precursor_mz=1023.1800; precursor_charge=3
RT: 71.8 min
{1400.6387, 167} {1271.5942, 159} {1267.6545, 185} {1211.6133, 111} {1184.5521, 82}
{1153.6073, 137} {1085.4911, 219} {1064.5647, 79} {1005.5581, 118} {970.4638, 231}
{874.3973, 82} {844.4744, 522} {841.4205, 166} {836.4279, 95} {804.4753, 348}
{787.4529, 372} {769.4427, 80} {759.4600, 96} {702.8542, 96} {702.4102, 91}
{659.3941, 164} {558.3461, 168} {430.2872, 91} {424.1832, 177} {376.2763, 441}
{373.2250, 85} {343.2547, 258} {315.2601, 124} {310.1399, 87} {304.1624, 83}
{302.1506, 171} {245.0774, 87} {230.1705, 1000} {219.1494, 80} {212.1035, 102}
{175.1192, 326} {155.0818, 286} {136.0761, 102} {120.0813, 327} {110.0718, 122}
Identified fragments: 175.1192 = y1 +R; 304.1624 = y2 +E; 841.4205 = y6; 970.4638 = y7 +E; 1085.4911 = y8 +D; 1184.5521 = y9 +V; 1271.5942 = y10 +S; 1400.6387 = y11 +E; 343.2547 = b1 +[+229.1629]-L; 430.2872 = b2 +S; 558.3461 = b3 +Q; 659.3941 = b4 +T; 787.4529 = b5 +Q; 844.4744 = b6 +G; 1153.6073 = b9 +PPD; 1267.6545 = b10 +N; 769.4427 = b5-H2O; 315.2601 = a1; 759.4600 = a5; 155.0818 = internal-GP; 212.1035 = internal-NP; 245.0774 = internal-DE; 302.1506 = internal-PGF; 310.1399 = internal-PPD; 424.1832 = internal-PPDN; 120.0813 = F immonium; 136.0761 = Y immonium; 230.1705 = tag ion
Suggested sequence: [+229.1629]-LSQTQGPPDNPGFVESVDEYQFVER - probable, 90%
Modified residues: a TMT 6/10/11-plex tag on the N-terminus | Calculated monoisotopic mass: 3066.4773 Da | Bond coverage: 16 of 24 | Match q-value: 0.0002 | Observed mass: 3066.518 Da

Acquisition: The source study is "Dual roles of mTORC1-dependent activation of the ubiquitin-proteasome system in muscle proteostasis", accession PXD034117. The sample under study is from Mus musculus. Sample details: material: skeletal muscle. Digest: trypsin. Instrument | Q Exactive HF.